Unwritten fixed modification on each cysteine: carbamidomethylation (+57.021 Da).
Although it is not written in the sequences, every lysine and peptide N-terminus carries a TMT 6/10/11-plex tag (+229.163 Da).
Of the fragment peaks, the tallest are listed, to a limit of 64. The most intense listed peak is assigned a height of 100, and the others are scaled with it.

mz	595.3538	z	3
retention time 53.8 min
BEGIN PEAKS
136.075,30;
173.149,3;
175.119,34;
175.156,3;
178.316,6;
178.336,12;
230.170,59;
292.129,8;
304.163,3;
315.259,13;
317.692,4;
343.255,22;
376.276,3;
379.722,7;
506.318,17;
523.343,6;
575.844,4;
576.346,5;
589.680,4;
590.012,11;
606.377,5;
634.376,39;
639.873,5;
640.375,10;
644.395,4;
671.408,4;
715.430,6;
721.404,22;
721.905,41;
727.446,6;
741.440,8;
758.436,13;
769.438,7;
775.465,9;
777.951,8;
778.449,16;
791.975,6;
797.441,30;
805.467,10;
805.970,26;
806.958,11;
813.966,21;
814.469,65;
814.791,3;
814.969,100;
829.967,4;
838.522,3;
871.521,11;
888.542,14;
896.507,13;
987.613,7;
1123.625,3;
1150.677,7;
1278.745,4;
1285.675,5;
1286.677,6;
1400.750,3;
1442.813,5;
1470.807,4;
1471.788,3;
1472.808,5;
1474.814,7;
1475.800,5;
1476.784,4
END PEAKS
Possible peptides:
* IYQYVINKER | firm
Theoretical neutral mass: 1783.0398 Da | Precursor error: -0.1 ppm | Share of listed intensity explained: 47% | Bonds covered: 9 of 9 | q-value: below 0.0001 | Organism: Homo sapiens | Order taken from the database: none
Fragment assignments: 136.075 is imm(Y), 175.119 is y1, 230.170 is whole tag, 304.163 is y2, 315.259 is a1, 343.255 is b1, 379.722 is y4-NH3++, 506.318 is b2, 575.844 is y7++, 576.346 is y7++ 13C, 589.680 is prec-NH3+++, 606.377 is a3, 634.376 is b3, 639.873 is y8++, 644.395 is y3-NH3, 721.404 is y9++, 758.436 is y4-NH3, 775.465 is y4, 797.441 is b4, 805.467 is b9++, 871.521 is y5-NH3, 888.542 is y5, 896.507 is b5, 987.613 is y6, 1123.625 is b7, 1150.677 is y7, 1278.745 is y8

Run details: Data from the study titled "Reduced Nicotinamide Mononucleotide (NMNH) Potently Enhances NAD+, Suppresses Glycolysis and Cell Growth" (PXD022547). Species: Homo sapiens. The sample: material: cultured cells. Enzymatic digestion was performed using trypsin. Spectra from Orbitrap Fusion Lumos, fragmentation method HCD.